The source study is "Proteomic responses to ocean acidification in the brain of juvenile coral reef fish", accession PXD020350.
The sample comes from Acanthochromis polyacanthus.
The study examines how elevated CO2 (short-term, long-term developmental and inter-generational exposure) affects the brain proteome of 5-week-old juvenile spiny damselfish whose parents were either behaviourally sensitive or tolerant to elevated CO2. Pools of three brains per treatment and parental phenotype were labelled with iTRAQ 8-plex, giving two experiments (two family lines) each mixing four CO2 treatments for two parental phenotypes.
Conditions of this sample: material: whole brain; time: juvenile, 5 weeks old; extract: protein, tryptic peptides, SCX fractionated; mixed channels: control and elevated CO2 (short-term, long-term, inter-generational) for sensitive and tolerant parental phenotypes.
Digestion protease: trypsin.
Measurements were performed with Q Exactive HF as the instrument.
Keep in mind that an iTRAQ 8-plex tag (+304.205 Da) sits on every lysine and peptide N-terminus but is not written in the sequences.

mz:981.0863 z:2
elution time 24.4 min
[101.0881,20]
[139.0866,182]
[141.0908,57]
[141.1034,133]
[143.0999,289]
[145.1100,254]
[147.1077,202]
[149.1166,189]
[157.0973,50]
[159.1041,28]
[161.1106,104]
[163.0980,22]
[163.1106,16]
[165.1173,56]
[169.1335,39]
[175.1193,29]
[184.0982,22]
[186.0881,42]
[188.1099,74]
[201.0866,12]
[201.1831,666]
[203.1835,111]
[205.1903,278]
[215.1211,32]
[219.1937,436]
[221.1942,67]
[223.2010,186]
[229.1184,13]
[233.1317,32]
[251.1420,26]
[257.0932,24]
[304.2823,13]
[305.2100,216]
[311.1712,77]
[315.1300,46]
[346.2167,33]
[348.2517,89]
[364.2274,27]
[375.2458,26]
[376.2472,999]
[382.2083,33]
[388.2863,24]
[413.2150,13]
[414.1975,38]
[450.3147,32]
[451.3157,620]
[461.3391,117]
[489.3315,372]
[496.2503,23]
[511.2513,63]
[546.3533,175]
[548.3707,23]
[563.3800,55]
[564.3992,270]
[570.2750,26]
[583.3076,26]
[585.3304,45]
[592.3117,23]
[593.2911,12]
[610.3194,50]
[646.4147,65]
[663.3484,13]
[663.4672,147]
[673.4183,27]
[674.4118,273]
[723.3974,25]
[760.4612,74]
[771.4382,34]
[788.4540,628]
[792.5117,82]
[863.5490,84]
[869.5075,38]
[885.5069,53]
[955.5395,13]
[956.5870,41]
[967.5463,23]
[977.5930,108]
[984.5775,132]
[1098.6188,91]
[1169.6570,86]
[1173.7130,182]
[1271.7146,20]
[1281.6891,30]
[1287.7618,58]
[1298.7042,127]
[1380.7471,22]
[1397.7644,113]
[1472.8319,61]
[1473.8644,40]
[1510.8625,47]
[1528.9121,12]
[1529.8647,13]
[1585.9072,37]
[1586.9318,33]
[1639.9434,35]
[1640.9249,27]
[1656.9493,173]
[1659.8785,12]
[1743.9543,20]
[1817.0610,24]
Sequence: ALGQNPVNAEVLK
Confidence: confident
Modified residues: only the fixed ones; Chemical formula: C73[13C]14H149N23[15N]2O25; Intensity explained: 56%; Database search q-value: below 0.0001; Precursor neutral mass: 1960.158 Da; Order not shown by the fragments: none
What each peak is: b1 = 376.2472; b5 = 788.4540; y1 = 451.3157; b2 = 489.3315; b4 = 674.4118; y2 = 564.3992; cleaved tag = 305.2100; y8 = 1173.7130; b3 = 546.3533; y3 = 663.4672; b7 = 984.5775; b10 = 1298.7042; a2 = 461.3391; b11 = 1397.7644; y6 = 977.5930; b8 = 1098.6188; a1 = 348.2517; b9 = 1169.6570; y5 = 863.5490; y4 = 792.5117; int(NPV) = 311.1712; a5 = 760.4612; a4 = 646.4147; int(PVNAE) = 511.2513; y11 = 1472.8319; y9 = 1287.7618; b6 = 885.5069; int(PVNAEV) = 610.3194; b12 = 1510.8625; int(NAE) = 315.1300; int(GQ) = 186.0881; int(VNAE) = 414.1975; y12 = 1585.9072; b5-NH3 = 771.4382; int(PVNA) = 382.2083; b7-NH3 = 967.5463; b11-NH3 = 1380.7471; int(EV) = 229.1184; int(LGQN) = 413.2150; int(AE) = 201.0866